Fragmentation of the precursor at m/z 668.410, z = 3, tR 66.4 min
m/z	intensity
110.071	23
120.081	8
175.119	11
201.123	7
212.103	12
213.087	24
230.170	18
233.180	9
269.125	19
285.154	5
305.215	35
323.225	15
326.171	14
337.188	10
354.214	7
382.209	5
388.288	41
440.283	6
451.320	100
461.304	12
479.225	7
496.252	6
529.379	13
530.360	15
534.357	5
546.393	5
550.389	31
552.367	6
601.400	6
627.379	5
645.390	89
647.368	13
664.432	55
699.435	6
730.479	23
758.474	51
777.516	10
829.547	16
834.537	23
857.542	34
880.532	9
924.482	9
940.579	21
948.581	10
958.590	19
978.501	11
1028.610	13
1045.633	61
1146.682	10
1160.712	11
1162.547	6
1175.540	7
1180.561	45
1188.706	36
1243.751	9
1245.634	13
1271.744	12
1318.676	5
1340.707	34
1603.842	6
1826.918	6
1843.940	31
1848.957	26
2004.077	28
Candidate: K[TMTpro]PDIVTPNGLNVK[TMTpro] (near certain, 98%)
Theoretical neutral mass: 2002.2072 Da | Bonds covered: 11 of 12 | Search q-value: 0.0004 | Species: Rattus norvegicus | Precursor neutral mass: 2002.208 Da | Residues the ladder does not order: K1-P2
Annotation:
* 201.12 = int(VT)
* 212.10 = int(PN)
* 213.09 = int(PD)
* 269.13 = int(PNG)
* 285.15 = int(NGL)
* 305.22 = intact tag
* 326.17 = int(PDI)
* 382.21 = int(PNGL)
* 451.32 = y1
* 496.25 = int(PNGLN)
* 530.36 = b2
* 550.39 = y2
* 627.38 = b3-H2O
* 645.39 = b3
* 664.43 = y3
* 730.48 = a4
* 758.47 = b4
* 777.52 = y4
* 829.55 = a5
* 834.54 = y5
* 857.54 = b5
* 940.58 = b6-H2O
* 948.58 = y6
* 958.59 = b6
* 1028.61 = y7-NH3
* 1045.63 = y7
* 1146.68 = y8

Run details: Sample: Rattus norvegicus. Sample details: material: hippocampus; time: young adult (8 weeks old at start); tmt mix: ethanol gavage and water gavage rats; fraction: 7. Digestion enzyme: trypsin. The instrument was Q Exactive HF.